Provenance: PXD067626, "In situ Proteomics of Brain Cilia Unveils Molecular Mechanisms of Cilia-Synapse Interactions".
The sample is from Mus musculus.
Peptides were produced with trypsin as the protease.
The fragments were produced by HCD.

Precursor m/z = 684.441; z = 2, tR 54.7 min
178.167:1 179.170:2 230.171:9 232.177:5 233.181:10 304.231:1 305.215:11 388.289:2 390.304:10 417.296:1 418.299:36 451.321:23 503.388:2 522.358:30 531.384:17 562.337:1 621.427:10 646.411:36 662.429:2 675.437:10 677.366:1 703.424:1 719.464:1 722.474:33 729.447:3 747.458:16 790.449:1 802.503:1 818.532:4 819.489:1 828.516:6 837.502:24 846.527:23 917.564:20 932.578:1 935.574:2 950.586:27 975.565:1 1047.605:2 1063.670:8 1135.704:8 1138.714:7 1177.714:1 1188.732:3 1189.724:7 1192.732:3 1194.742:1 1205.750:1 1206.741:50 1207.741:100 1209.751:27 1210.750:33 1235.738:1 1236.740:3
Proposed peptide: (tmtpro)-LIDTVAK(tmtpro), near certain
Formula: C50[13C]14H112N10[15N]4O17
Theoretical neutral mass: 1366.8681 Da
Share of listed intensity explained: 54%
Bonds covered: 6 of 6
Protein's organism: Mus musculus
Observed mass: 1366.867 Da
Assigned peaks: 646.411 is b3; 418.299 is b1; 722.474 is y4; 522.358 is y2; 950.586 is y6; 837.502 is y5; 451.321 is y1; 846.527 is b5; 917.564 is b6; 531.384 is b2; 747.458 is b4; 305.215 is whole tag; 390.304 is a1; 675.437 is parent-H2O^2; 621.427 is y3; 828.516 is b5-H2O; 818.532 is a5; 729.447 is b4-H2O; 503.388 is a2; 819.489 is y5-H2O; 719.464 is a4; 932.578 is y6-H2O